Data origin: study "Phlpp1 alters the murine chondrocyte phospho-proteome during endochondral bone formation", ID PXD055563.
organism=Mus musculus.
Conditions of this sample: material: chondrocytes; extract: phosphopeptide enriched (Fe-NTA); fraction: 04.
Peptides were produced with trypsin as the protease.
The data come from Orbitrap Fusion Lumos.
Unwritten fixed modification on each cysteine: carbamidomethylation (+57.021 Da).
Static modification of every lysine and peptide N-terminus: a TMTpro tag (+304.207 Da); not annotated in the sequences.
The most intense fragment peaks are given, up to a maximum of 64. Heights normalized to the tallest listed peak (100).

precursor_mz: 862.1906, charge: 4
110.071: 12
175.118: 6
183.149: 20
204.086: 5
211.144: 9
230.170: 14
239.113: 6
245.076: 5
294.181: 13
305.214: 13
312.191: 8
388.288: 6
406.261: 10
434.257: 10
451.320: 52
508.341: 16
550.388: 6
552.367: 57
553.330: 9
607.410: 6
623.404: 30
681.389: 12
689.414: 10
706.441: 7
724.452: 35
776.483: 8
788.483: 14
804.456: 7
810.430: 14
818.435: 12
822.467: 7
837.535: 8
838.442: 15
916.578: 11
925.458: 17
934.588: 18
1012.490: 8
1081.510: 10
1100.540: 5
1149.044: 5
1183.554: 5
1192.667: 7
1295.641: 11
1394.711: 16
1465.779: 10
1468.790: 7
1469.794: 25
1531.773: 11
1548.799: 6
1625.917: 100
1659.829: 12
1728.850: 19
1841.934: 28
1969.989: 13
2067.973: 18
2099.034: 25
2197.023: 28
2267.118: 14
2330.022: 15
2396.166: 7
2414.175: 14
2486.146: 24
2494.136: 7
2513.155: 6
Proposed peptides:
#1 TFQEDSSPVVHQS(ph)LQEVSEPLTATK	80%
#2 TFQEDSSPVVHQSLQEVS(ph)EPLTATK	15%
Too few site-determining ions to place the modification firmly.
Measured neutral mass: 3444.733 Da
Fragment annotation for the first candidate:
H immonium 110.071
internal PL-CO 183.149
internal PL 211.144
internal ED 245.076
internal PLT-H2O 294.181
tag ion 305.214
internal PLT 312.191
b1 406.261
y1 451.320
y2 552.367
b2 553.330
y3 623.404
b3 681.389
y4-H2O 706.441
y4 724.452
b4 810.430
y5 837.535
y6-H2O 916.578
b5 925.458
y6 934.588
b6 1012.490
b7-H2O 1081.510
b18-NH3^2 1183.554
b9 1295.641
b10 1394.711
b11 1531.773
b12 1659.829
b13-H3PO4 1728.850
b14-H3PO4 1841.934
b15-H3PO4 1969.989
b15 2067.973
b16-H3PO4 2099.034
b16 2197.023
b19-H3PO4 2414.175
b19-H2O 2494.136